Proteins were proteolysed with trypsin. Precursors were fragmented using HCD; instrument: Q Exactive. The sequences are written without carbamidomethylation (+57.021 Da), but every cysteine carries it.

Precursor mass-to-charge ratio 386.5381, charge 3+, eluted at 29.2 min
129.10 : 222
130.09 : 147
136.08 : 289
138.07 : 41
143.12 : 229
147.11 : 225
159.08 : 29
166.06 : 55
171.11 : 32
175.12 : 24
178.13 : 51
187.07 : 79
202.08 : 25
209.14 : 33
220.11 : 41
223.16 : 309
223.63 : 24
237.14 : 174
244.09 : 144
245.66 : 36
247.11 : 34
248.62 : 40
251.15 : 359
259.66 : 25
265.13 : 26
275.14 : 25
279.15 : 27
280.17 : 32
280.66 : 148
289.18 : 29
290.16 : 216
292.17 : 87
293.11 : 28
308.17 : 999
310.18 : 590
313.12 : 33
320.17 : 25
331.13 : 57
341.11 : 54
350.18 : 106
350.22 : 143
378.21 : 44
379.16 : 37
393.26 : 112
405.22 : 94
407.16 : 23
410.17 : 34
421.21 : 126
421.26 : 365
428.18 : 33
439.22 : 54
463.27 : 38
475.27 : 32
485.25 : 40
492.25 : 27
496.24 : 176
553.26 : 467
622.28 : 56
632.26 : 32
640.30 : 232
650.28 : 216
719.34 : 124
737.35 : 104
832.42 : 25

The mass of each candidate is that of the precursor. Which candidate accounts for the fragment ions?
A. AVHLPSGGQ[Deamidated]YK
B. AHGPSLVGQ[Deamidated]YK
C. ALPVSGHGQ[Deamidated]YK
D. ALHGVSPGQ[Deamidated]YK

Option A.

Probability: 99%
Identified fragments: 147.11 y1 | 310.18 y2 | 439.22 y3 | 496.24 y4 | 248.62 y4^2 | 553.26 y5 | 640.30 y6 | 737.35 y7 | 171.11 b2 | 308.17 b3 | 421.26 b4 | 259.66 b5^2 | 129.10 y1-H2O | 130.09 y1-NH3 | 292.17 y2-H2O | 421.21 y3-H2O | 622.28 y6-H2O | 719.34 y7-H2O | 832.42 y8-H2O | 485.25 y9-H2O^2 | 290.16 b3-H2O | 143.12 a2 | 393.26 a4 | 159.08 GQ[Deamidated]-CO internal | 187.07 GQ[Deamidated] internal | 202.08 SGG internal | 209.14 VH-CO internal | 223.16 HL-CO internal | 237.14 VH internal | 244.09 GGQ[Deamidated] internal | 251.15 HL internal | 293.11 Q[Deamidated]Y internal | 331.13 SGGQ[Deamidated] internal | 350.22 VHL internal | 407.16 GGQ[Deamidated]Y internal | 428.18 PSGGQ[Deamidated] internal | 136.08 imm(Y)